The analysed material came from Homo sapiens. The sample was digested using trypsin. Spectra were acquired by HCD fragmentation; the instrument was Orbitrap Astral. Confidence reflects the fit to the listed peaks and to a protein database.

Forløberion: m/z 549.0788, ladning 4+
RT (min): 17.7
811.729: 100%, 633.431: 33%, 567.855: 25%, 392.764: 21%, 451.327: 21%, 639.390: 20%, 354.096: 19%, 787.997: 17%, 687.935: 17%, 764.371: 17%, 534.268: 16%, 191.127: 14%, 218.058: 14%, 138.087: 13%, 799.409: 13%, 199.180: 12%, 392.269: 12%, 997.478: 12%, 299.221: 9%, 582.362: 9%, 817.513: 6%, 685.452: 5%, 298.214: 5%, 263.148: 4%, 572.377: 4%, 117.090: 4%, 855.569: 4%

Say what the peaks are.
m/z 451.327: y1
m/z 582.362: y2
m/z 639.390: y3
m/z 799.409: y4
m/z 572.377: b3
m/z 685.452: b4
m/z 855.569: b6

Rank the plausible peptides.
[TMTpro]-APVLVALALIEC[Carbamidomethyl]GMK[TMTpro] [99%]